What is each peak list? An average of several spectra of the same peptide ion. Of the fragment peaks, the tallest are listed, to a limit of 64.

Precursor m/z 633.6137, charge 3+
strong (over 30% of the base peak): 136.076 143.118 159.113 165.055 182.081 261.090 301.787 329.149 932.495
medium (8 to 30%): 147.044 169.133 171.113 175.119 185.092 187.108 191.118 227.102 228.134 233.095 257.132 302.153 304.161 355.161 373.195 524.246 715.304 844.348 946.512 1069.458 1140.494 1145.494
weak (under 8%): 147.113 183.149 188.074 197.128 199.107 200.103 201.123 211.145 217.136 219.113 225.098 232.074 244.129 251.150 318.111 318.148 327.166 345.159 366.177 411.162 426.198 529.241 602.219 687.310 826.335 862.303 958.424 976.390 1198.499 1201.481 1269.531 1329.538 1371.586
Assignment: GIMEGEYDHLPEQAFY (0.90)
PTMs: none | Formula: C86H119N19O28S | Matched intensity: 39% | From protein: ATP synthase subunit beta (atpD, P0ABB4) | Position in protein: 430-445 | Stretches of unproven order: G1-I2, E4-L10, P11-E12, Q13-A14
Matched peaks: {"136.076": "imm(Y)", "143.118": "a2", "171.113": "b2", "182.081": "y1", "302.153": "b3", "318.111": "internal MEG", "329.149": "y2", "355.161": "internal PEQ", "366.177": "internal DHL", "426.198": "internal PEQA", "529.241": "internal YDHL", "1145.494": "b10", "1371.586": "b12"}

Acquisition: Derived from Escherichia coli. Fragmentation: HCD.